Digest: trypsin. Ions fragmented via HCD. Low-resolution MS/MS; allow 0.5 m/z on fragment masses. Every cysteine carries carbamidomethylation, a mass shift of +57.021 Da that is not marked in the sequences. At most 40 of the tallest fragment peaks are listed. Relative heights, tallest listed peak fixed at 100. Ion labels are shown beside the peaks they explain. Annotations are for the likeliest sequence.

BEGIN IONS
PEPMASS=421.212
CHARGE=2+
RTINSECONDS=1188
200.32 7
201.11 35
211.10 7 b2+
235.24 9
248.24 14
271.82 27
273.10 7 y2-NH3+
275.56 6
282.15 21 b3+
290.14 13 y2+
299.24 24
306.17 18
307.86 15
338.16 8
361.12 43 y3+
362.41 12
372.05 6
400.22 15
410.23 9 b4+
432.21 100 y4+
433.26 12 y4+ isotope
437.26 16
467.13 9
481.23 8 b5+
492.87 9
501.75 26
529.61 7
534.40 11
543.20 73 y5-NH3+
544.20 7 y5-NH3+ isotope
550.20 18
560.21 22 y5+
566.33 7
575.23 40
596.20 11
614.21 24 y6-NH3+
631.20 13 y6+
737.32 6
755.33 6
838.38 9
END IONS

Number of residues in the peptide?
The peptide is 8 residues long.

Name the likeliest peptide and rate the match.
[-17.0265]-QVAQAADR (99%)

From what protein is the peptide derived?
Alkanesulfonate monooxygenase (ssuD, P40402), residues 32 to 39.

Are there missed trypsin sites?
No missed sites.

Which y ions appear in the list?
y2, y3, y4, y5 and y6.